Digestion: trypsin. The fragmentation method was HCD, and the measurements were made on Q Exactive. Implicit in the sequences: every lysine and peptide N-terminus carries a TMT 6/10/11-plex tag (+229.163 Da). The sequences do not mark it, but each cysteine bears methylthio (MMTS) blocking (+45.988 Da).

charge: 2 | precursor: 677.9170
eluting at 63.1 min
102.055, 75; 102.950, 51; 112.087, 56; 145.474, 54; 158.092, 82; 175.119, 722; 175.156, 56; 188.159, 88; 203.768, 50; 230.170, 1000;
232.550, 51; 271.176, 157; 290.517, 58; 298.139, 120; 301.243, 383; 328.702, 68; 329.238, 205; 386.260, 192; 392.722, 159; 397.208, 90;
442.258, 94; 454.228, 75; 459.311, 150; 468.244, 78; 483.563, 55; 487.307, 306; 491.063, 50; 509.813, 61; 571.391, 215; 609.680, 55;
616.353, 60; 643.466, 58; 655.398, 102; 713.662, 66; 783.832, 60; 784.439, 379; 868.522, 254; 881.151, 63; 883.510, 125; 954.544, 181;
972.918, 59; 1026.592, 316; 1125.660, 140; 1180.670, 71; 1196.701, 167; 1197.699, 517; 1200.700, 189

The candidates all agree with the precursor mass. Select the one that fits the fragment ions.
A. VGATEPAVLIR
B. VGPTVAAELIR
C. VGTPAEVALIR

C, which is VGTPAEVALIR. Matched b and y ion counts: 7 for A, 5 for B and 11 for C.

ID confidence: firm
Fragment ions: E immonium = 102.055; R-NH3 immonium = 112.087; y1-NH3 = 158.092; y1 = 175.119; whole tag = 230.170; y2-NH3 = 271.176; internal-PAE = 298.139; a1 = 301.243; b1 = 329.238; b2 = 386.260; internal-PAEV = 397.208; a3 = 459.311; internal-PAEVA = 468.244; b3 = 487.307; y5 = 571.391; b5 = 655.398; b6 = 784.439; y8 = 868.522; b7 = 883.510; b8 = 954.544; y10 = 1026.592